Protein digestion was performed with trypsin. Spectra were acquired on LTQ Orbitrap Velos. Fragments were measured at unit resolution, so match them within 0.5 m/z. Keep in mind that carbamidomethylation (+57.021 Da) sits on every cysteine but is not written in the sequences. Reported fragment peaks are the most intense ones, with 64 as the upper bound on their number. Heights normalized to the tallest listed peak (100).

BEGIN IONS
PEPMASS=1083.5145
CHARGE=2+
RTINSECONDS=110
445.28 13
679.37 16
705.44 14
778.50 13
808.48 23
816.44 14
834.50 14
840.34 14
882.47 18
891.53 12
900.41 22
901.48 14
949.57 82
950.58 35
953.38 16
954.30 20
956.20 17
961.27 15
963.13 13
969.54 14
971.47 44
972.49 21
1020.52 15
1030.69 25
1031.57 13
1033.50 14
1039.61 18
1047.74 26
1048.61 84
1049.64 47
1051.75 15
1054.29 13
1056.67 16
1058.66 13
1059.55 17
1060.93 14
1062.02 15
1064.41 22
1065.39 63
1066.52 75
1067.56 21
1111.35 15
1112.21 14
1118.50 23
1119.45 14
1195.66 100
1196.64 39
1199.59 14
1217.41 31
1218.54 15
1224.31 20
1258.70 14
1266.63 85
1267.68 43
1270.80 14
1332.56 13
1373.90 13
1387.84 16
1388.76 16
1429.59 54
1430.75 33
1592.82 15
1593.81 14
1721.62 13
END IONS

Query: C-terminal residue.
K = lysine.

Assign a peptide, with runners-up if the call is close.
ITDDEYYAFVDEFIQAVK [99%]

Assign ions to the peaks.
ion	m/z
y4 or b4	445.28
y6	705.44
y7-H2O	816.44
y7	834.50
b7-H2O	882.47
b7	900.41
b7 13C	901.48
y8	949.57
y8 13C	950.58
b8-H2O	953.38
b8	971.47
b8 13C	972.49
y9	1048.61
y9 13C	1049.64
b9	1118.50
b9 13C	1119.45
y10	1195.66
y10 13C	1196.64
b10-H2O	1199.59
y11	1266.63
y11 13C	1267.68
b11	1332.56
y12	1429.59
y12 13C	1430.75
y13	1592.82
y13 13C	1593.81

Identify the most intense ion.
It is y10 at m/z 1195.66: the last 10 residues (FVDEFIQAVK), charge 1+.

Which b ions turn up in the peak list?
b7, b8, b9 and b11.

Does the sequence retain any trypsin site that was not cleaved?
The peptide contains none.

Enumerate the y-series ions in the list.
y6, y7, y8, y9, y10, y11, y12 and y13.